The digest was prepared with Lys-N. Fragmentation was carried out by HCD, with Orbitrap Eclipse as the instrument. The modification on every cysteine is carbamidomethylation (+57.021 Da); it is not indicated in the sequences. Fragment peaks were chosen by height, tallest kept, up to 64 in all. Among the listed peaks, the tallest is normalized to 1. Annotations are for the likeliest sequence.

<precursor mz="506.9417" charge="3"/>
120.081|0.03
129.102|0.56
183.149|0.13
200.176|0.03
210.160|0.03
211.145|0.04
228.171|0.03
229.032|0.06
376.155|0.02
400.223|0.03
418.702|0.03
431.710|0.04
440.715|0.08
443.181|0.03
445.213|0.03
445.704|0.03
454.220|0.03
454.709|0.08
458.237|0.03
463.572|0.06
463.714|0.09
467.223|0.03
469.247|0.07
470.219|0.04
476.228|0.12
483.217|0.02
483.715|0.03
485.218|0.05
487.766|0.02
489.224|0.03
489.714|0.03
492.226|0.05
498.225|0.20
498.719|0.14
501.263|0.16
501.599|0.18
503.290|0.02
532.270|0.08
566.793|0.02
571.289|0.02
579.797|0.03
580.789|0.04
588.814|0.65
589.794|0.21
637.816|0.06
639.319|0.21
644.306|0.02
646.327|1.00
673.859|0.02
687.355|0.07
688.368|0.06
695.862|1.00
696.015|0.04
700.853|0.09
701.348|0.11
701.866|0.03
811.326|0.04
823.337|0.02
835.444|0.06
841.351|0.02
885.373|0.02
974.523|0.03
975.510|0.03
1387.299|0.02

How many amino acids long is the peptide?
The peptide is 13 residues long.

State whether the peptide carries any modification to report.
No, nothing to report.

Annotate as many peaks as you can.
{"120.08": "F immonium", "200.18": "a2", "210.16": "b2-H2O", "211.15": "b2-NH3", "228.17": "b2", "400.22": "b4", "487.77": "y8-NH3^2", "501.26": "p-NH3^3", "501.60": "p-NH3^3 13C", "503.29": "y4", "588.81": "y10^2", "637.82": "y11-NH3^2", "646.33": "y11^2", "687.36": "y12-NH3^2", "688.37": "y6", "695.86": "y12^2", "835.44": "y7", "974.52": "y8-NH3"}

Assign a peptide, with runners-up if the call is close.
KVDGQRFGQNRTI
Confidence: 0.99

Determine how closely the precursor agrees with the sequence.
We calculate m/z 506.9427, so the error is -2.0 ppm.